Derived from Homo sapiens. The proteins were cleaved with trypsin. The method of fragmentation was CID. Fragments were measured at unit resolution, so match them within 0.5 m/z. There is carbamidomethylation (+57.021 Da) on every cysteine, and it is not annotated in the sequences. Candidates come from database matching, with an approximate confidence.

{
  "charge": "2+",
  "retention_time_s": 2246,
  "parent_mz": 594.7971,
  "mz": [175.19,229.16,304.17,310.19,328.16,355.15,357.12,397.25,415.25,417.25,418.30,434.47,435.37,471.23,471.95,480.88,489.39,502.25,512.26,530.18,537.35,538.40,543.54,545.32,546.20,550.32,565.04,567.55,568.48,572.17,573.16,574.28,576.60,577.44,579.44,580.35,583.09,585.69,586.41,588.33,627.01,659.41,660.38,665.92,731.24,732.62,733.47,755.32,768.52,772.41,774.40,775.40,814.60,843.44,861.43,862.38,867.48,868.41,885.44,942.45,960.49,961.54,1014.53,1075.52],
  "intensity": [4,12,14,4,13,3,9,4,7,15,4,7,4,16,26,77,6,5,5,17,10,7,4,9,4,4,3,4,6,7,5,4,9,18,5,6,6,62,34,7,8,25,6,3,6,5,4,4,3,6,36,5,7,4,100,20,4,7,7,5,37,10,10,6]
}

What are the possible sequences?
LDVSDNQLER - 0.99

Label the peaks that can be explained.
mz,ion
175.19,y1
229.16,b2
304.17,y2
310.19,b3-H2O
328.16,b3
397.25,b4-H2O
415.25,b4
417.25,y3
418.30,y3 iso1
471.95,y8-H2O++
480.88,y8++
502.25,a5
512.26,b5-H2O
530.18,b5
545.32,y4
546.20,y4 iso1
585.69,prec-H2O++
659.41,y5
660.38,y5 iso1
755.32,b7-NH3
772.41,b7
774.40,y6
775.40,y6 iso1
843.44,y7-H2O
861.43,y7
862.38,y7 iso1
867.48,b8-H2O
868.41,b8-NH3
885.44,b8
942.45,y8-H2O
960.49,y8
961.54,y8 iso1
1014.53,b9
1075.52,y9

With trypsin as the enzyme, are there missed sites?
None.